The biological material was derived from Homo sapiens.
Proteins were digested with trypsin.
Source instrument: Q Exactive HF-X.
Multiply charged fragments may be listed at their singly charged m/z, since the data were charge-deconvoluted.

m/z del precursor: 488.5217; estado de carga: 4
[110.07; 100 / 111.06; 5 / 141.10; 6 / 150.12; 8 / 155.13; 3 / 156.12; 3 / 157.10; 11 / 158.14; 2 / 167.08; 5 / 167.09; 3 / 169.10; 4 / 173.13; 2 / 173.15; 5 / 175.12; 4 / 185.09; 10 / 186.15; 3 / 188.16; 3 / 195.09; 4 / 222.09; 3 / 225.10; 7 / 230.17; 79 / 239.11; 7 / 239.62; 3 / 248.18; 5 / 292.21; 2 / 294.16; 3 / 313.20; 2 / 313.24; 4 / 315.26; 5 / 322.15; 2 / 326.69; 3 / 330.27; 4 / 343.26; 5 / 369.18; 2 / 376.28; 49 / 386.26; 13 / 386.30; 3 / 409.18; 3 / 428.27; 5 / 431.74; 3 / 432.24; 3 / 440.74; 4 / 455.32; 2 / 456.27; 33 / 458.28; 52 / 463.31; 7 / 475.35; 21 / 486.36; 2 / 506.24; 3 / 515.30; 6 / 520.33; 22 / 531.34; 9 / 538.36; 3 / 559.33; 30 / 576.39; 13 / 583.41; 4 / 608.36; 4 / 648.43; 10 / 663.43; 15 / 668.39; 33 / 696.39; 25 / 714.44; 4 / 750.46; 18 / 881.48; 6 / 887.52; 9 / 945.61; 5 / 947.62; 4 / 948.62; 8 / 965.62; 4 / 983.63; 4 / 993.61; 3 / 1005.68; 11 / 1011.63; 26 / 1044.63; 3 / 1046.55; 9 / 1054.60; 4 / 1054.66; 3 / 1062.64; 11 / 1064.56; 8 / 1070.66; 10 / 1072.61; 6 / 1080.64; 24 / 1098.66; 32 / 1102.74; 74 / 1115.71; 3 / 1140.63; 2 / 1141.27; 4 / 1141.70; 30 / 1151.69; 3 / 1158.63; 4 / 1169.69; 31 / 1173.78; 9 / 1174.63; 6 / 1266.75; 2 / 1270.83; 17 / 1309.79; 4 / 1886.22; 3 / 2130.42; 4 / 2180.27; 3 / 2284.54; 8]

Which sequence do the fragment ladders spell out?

The 4+ precursor ion, m/z 488.5217, has neutral mass 1950.058 Da.

y ions in order from the C-terminus, measured from water plus a proton (19.018):
y1 376.28: +357.26 = K(+229.16)
y2 475.35: +99.07 = V
y3 576.39: +101.04 = T
y4 663.43: +87.04 = S
y5 750.46: +87.03 = S
y6 887.52: +137.06 = H
y? 1158.63: +271.11 = a gap (could be D + R, in either order)
Difference between MH+ and the last y ion: 792.43 = a stretch that the mass alone does not identify

b series read N-terminus first; origin at a proton (1.007):
b1 343.26: +342.25 = L/I with the terminal +229.16
b2 458.28: +115.02 = D
b3 559.33: +101.05 = T
b4 696.39: +137.06 = H
b? 1064.56: +368.17 = a stretch that the mass alone does not identify

The complement of y 1158.63 lies 97.05 from b 696.39: P

Partial sequence: (+229.16)-LDTHP[271.11]HSSTVK(+229.16). Leu and Ile weigh the same, so both are written L.

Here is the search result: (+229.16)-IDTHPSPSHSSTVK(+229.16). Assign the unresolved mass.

SPS accounts for the 271.11 gap (calc. 271.117).
Whole peptide: calculated 1950.058 Da, measured 1950.058.

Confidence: confident, 99%
Interpreted peaks: {"y1": 376.28, "y2": 475.35, "y3": 576.39, "y4": 663.43, "y5": 750.46, "y6": 887.52, "y9": 1158.63, "b1": 343.26, "b2": 458.28, "b3": 559.33, "b4": 696.39, "b6²⁺": 440.74, "b8": 1064.56, "y9-H2O": 1140.63, "b6-H2O²⁺": 431.74, "b8-H2O": 1046.55, "a1": 315.26, "a3": 531.34, "a4": 668.39, "internal HPS": 322.15, "internal PSPS": 369.18, "internal SPSH": 409.18, "internal PSPSH": 506.24, "imm(H)": 110.07, "tag ion": 230.17}